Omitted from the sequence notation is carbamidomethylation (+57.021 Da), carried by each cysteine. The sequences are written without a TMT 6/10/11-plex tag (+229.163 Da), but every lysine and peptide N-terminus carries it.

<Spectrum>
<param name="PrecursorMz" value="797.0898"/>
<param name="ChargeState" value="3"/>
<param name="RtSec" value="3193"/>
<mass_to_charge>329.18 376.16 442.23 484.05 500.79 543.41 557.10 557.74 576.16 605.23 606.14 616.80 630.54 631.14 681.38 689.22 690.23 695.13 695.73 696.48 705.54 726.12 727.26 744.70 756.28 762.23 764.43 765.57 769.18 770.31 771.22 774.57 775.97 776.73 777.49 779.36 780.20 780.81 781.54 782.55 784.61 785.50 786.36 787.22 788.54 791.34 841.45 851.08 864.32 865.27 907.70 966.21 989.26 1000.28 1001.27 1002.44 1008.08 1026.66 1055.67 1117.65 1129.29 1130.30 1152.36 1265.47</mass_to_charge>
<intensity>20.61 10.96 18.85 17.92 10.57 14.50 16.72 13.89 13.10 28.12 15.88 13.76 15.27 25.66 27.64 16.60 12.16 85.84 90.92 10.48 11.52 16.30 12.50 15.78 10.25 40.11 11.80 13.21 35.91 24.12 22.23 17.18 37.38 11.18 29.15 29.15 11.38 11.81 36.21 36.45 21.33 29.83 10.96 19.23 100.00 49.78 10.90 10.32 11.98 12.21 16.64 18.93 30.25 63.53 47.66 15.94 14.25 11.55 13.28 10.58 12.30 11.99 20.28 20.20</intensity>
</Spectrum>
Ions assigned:
576.16	y5
689.22	y6 +L
500.79	y9++ +PTL
769.18	y13++
484.05	b7++
631.14	b9++ +FF
695.73	b10++ +E
851.08	b13++ +PTL
907.70	b14++ +L
1008.08	b16++ +SN
777.49	b5-H2O
785.50	y7-NH3 or b12-H2O++
791.34	precursor-H2O+++
Proposed sequence: RHQSGGNFFEPTLLSNVTR
ID confidence: 0.98
Elemental formula: C102[13C]4H166N31[15N]O31 | Monoisotopic mass: 2388.2501 Da | Precursor error: -1.1 ppm | Share of listed intensity explained: 24% | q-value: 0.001 | Protein's organism: Mus musculus | Measured neutral mass: 2388.248 Da

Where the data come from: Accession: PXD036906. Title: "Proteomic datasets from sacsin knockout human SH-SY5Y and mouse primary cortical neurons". Sample organism: Mus musculus. The peptides come from proteins digested with trypsin. Fragmentation was done with CID. Fragment masses are of low resolution, good to about 0.5 m/z.